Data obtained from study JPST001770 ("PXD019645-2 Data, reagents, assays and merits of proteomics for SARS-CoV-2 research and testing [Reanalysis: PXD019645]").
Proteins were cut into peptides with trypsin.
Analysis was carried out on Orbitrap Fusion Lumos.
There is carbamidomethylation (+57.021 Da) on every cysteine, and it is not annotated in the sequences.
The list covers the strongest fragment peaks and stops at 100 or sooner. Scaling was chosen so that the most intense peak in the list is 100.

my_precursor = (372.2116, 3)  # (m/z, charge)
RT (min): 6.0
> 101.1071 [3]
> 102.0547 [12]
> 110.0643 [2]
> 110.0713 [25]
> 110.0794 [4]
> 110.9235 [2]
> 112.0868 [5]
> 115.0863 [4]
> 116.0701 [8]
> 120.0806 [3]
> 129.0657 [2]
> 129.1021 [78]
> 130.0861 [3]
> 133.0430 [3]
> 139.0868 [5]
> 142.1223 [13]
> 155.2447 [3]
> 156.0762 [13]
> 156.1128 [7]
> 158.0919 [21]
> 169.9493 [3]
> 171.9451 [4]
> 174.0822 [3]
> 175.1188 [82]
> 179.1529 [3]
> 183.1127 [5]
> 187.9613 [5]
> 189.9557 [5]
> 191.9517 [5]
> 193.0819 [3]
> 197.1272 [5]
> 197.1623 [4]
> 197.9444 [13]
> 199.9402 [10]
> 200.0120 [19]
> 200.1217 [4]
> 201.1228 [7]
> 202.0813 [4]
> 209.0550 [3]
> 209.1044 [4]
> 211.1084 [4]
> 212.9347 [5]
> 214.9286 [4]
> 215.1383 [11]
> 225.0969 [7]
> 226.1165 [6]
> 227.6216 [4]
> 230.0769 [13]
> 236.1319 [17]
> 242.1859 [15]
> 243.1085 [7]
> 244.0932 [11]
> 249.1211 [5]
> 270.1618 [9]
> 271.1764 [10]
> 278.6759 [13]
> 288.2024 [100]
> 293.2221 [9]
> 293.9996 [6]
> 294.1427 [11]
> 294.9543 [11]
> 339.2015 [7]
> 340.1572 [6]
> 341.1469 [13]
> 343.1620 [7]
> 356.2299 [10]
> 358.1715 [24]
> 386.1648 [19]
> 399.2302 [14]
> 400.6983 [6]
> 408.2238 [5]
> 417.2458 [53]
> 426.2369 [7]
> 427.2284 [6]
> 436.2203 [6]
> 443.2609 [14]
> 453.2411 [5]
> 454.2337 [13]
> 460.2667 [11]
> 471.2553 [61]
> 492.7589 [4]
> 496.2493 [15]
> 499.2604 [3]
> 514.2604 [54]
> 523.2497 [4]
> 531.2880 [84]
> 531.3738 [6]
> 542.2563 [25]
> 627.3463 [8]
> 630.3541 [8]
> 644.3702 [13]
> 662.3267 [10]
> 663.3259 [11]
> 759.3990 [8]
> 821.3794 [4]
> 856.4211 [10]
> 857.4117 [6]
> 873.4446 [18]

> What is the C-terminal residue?
R, that is, arginine.

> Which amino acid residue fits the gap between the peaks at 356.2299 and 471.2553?
With a residue mass of 115.0269, aspartate (D) matches the gap of 115.0254.

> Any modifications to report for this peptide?
Modifications to report: none.

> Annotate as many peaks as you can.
{"175.1188": "y1 +R", "288.2024": "y2 +L", "417.2458": "y3 +E", "531.2880": "y4 +N", "644.3702": "y5 +L", "759.3990": "y6 +D", "873.4446": "y7 +N", "242.1859": "b2 +LK", "356.2299": "b3 +N", "471.2553": "b4 +D", "236.1319": "b4++", "158.0919": "y1-NH3", "271.1764": "y2-NH3", "399.2302": "y3-H2O", "200.1217": "y3-H2O++", "514.2604": "y4-NH3", "627.3463": "y5-NH3", "856.4211": "y7-NH3", "492.7589": "y8-NH3++", "339.2015": "b3-NH3", "453.2411": "b4-H2O", "454.2337": "b4-NH3", "443.2609": "a4", "202.0813": "internal-ND-CO", "230.0769": "internal-ND", "244.0932": "internal-NE", "343.1620": "internal-NDL", "358.1715": "internal-KND", "101.1071": "immonium K", "102.0547": "immonium E", "112.0868": "immonium R-NH3"}

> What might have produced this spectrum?
#1 LKNDLNELR (prob. 99%)

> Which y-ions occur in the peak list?
y1, y2, y3, y4, y5, y6 and y7.

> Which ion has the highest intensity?
Identity of m/z 288.2024: y2 - the last 2 residues (LR), charge 1+.